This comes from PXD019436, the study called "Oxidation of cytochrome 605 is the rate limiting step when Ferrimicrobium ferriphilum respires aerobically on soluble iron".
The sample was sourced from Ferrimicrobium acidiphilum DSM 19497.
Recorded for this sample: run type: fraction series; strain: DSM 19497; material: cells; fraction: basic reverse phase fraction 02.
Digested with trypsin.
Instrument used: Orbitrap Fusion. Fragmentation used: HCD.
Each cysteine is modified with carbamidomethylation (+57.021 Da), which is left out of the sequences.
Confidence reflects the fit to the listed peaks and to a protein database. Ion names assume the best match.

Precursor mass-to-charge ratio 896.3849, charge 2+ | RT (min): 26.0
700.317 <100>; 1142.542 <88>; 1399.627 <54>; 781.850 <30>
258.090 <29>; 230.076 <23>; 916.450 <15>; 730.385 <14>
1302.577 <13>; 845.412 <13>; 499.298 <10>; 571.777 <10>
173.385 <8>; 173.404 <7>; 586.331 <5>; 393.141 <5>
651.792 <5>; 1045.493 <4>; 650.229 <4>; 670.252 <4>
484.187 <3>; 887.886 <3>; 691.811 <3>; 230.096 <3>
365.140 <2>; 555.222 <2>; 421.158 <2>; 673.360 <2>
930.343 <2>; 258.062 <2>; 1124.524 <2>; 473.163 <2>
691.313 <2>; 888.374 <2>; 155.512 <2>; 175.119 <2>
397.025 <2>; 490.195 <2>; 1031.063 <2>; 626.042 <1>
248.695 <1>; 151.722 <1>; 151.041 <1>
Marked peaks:
- 175.119: y1
- 499.298: y4
- 586.331: y5
- 673.360: y6
- 730.385: y7
- 845.412: y8
- 916.450: y9
- 1045.493: y10
- 1142.542: y11
- 571.777: y11²⁺
- 1302.577: y12
- 651.792: y12²⁺
- 1399.627: y13
- 700.317: y13²⁺
- 781.850: y14²⁺
- 230.076: b2
- 393.141: b3
- 490.195: b4
- 650.229: b5
- 1124.524: y11-H2O
- 691.313: y13-H2O²⁺
- 691.811: y13-NH3²⁺
- 473.163: b4-NH3
- 230.096: int(PC-CO)
- 258.090: int(PC)
- 421.158: int(YPC)
- 484.187: int(PCPE)
- 555.222: int(PCPEA)
- 670.252: int(PCPEAD)
Top hit: DNYPCPEADGSSPQVR
How sure: 99%
Modified residues: only the fixed ones | Calculated monoisotopic mass: 1790.7530 Da | Backbone bonds with an ion: 12 of 15 | Source protein: Peptidyl-prolyl cis-trans isomerase (ppiB, A0A0D8FWD5) | Species: Ferrimicrobium acidiphilum